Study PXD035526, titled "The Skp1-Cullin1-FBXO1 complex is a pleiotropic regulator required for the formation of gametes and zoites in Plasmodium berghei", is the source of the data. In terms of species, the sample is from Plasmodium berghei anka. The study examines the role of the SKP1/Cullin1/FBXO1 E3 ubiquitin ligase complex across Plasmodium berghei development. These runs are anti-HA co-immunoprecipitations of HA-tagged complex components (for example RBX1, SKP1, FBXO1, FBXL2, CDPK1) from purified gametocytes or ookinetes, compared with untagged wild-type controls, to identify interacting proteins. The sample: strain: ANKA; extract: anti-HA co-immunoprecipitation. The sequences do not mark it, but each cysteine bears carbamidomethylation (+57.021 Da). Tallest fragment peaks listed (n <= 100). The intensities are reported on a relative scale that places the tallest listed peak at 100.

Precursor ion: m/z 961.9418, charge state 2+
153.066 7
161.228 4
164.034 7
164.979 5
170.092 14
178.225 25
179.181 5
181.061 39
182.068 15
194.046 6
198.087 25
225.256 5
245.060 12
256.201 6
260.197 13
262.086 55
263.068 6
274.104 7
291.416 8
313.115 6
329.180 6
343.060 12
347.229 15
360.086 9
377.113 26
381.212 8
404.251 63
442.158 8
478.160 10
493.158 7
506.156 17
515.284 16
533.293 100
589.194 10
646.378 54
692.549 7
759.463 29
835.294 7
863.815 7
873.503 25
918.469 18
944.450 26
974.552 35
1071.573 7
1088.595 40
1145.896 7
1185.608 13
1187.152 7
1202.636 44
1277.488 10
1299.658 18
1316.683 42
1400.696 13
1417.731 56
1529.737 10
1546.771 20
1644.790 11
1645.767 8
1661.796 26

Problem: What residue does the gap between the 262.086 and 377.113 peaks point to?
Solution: The gap comes to 115.027. The residue that fits is aspartate (D), residue mass 115.027.

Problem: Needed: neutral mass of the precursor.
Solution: That works out to 1921.869 Da: (m/z − 1.00728) × 2.

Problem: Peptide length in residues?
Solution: 17 residues long.

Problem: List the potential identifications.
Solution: NM[Oxidation]DETNNNTNLIEGSLK
How sure: 0.99
Could also be: none found

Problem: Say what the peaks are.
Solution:
533.293,y5
404.251,y4
1417.731,y13
262.086,b2
646.378,y6
1202.636,y11
1316.683,y12
1088.595,y10
974.552,y9
759.463,y7
1661.796,y15
377.113,b3
198.087,b2-CH4SO
873.503,y8
1546.771,y14
1299.658,y12-NH3
506.156,b4
515.284,y5-H2O
347.229,y3
1185.608,y11-NH3
1400.696,y13-NH3
260.197,y2
245.060,b2-NH3
1529.737,y14-NH3
589.194,b5-H2O
478.160,a4
360.086,b3-NH3
442.158,b4-CH4SO
1071.573,y10-NH3
835.294,b7
274.104,EGS internal
493.158,M[Oxidation]DET internal
263.068,M[Oxidation]D internal
313.115,b3-CH4SO
329.180,TNL internal

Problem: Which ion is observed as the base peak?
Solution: At m/z 533.293 the ion is y5, which denotes the last 5 residues (EGSLK), charge 1+.

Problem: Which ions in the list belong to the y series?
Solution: y2, y3, y4, y5, y6, y7, y8, y9, y10, y11, y12, y13, y14 and y15.